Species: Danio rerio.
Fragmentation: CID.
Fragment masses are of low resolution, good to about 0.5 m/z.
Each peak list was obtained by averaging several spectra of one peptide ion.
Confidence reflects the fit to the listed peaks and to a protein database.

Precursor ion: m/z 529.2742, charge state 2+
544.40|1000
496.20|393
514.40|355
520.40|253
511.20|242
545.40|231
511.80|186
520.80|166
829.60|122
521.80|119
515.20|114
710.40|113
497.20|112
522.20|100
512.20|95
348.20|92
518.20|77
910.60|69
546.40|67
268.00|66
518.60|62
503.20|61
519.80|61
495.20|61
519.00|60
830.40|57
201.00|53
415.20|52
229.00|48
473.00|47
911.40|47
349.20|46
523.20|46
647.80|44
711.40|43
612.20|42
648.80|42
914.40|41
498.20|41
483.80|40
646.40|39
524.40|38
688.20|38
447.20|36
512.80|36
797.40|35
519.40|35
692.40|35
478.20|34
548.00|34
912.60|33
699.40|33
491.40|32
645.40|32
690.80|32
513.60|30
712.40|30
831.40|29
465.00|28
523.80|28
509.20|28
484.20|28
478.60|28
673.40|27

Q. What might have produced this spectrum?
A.
- DIPSTPVSLE (secure)

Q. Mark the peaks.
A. 544.40 -> y5+ | 496.20 -> b5-H2O+ | 514.40 -> b5+ | 520.40 -> p-H2O++ | 545.40 -> y5+ 13C | 829.60 -> y8+ | 710.40 -> b7+ | 497.20 -> b5-H2O+ 13C | 348.20 -> y3+ | 910.60 -> b9+ | 830.40 -> y8+ 13C | 911.40 -> b9+ 13C | 711.40 -> b7+ 13C | 447.20 -> y4+ | 797.40 -> b8+ | 692.40 -> b7-H2O+ | 645.40 -> y6+